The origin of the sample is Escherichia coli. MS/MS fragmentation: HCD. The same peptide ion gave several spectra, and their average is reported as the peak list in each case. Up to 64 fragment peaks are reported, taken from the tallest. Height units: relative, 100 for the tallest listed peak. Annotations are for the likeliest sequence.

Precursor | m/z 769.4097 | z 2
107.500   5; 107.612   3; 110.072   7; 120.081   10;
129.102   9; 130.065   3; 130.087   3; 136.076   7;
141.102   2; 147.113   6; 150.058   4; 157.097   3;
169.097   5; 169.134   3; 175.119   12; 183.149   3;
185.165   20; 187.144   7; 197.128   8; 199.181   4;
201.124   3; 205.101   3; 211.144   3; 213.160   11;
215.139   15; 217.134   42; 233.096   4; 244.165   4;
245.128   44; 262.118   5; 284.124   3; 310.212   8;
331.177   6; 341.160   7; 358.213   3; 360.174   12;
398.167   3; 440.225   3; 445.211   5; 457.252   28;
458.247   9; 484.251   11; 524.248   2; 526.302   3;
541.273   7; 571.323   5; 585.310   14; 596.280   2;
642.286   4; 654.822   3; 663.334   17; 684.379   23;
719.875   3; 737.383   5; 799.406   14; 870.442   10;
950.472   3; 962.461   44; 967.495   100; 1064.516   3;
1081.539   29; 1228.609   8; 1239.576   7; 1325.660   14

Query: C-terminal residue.
R, that is, arginine.

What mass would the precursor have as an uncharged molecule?
Evaluating 2 × (m/z − 1.00728) gives 1536.805 Da.

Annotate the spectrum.
175.119 = y1 | 457.252 = y4 | 585.310 = y5 | 684.379 = y6 | 799.406 = y7 | 870.442 = y8 | 967.495 = y9 | 484.251 = y9²⁺ | 541.273 = y10²⁺ | 1228.609 = y11 | 1325.660 = y12 | 663.334 = y12²⁺ | 719.875 = y13²⁺ | 213.160 = b2 | 310.212 = b3 | 571.323 = b5 | 440.225 = y4-NH3 | 950.472 = y9-NH3 | 654.822 = y12-NH3²⁺ | 185.165 = a2 | 141.102 = internal PA-CO | 169.097 = internal PA | 183.149 = internal LP-CO | 211.144 = internal LP | 217.134 = internal PF-CO | 245.128 = internal PF | 262.118 = internal FN | 284.124 = internal PAD | 358.213 = internal LPF | 398.167 = internal NPAD | 642.286 = internal PFNPAD | 120.081 = immonium F | 458.247 = y4 isotope

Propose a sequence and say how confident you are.
1) VLPFNPADVQPNAR	confident, 99%

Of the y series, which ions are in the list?
y1, y4, y5, y6, y7, y8, y9, y10, y11, y12 and y13.

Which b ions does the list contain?
b2, b3 and b5.

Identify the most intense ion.
Identity of m/z 967.495: y9 - the last 9 residues (PADVQPNAR), charge 1+.

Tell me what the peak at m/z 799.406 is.
The signal at m/z 799.406 corresponds to y7, namely the last 7 residues (DVQPNAR), charge 1+.